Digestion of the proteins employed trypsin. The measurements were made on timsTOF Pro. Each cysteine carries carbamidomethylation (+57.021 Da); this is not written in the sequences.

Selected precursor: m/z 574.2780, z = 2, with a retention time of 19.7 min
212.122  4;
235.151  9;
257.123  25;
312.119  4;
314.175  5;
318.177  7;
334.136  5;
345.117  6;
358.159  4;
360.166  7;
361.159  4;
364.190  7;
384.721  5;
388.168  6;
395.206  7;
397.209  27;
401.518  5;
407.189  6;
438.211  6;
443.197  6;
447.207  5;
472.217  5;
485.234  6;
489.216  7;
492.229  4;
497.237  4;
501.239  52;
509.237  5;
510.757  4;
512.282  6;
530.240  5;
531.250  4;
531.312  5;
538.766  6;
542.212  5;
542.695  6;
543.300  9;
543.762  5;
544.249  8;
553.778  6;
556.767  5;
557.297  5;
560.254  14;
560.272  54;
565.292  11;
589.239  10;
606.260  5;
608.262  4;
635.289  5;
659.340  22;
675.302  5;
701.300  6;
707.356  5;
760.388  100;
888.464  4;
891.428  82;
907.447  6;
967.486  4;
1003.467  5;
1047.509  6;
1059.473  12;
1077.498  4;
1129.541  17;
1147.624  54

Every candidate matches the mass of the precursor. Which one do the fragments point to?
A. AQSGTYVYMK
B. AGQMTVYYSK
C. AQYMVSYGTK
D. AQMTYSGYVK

B
Tally of matched b and y ions: 2 for A, 8 for B, 1 for C and 1 for D.

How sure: very strong
Matched peaks: 397.21 [y3], 560.27 [y4], 659.34 [y5], 760.39 [y6], 891.43 [y7], 257.12 [b3], 388.17 [b4], 489.22 [b5], 501.24 [y8-H2O(2+)], 1059.47 [y9-NH3], 530.24 [y9-NH3(2+)], 364.19 [int(TVY)]